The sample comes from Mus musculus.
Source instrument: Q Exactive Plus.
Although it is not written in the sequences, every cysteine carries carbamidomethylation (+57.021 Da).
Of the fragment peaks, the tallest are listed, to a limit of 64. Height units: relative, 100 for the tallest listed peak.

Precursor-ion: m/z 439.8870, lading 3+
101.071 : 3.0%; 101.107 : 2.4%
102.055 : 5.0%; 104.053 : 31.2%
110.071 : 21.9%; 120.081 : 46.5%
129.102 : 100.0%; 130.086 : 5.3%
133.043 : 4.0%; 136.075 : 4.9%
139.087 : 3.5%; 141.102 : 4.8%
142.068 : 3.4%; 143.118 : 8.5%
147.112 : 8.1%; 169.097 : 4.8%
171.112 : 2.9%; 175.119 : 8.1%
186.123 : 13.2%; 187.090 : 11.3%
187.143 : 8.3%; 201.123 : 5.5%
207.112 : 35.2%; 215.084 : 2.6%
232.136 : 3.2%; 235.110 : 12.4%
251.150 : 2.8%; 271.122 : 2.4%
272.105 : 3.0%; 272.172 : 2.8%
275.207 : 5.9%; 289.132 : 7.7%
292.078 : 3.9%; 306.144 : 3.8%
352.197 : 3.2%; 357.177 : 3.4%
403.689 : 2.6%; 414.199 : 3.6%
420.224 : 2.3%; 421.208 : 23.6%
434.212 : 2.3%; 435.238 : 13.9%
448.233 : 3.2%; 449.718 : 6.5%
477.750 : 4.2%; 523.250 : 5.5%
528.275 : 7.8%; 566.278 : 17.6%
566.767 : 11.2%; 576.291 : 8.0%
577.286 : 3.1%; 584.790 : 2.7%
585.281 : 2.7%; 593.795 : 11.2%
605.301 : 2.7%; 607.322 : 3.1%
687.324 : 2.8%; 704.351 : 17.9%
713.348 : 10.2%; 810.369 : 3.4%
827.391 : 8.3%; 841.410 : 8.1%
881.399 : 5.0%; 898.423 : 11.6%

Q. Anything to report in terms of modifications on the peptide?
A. No modification to report.

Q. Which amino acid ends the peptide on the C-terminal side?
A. Lysine, K.

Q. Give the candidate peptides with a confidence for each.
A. GKSFANFMCKK
How sure: 99%

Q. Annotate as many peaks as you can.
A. {"101.107": "imm. K", "104.053": "imm. M", "120.081": "imm. F", "129.102": "y1-H2O", "130.086": "y1-NH3", "133.043": "imm. C(cam)", "147.112": "y1", "169.097": "b2-NH3", "186.123": "b2", "275.207": "y2", "306.144": "internal-SFA", "357.177": "y5++", "414.199": "y6++", "420.224": "b4", "434.212": "parent-NH3+++", "435.238": "y3", "449.718": "y7++", "523.250": "y8++", "566.278": "y4", "566.767": "y9++", "605.301": "b6", "713.348": "y5", "810.369": "y6-NH3", "827.391": "y6", "881.399": "y7-NH3", "898.423": "y7"}

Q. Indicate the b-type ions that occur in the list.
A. b2, b4 and b6.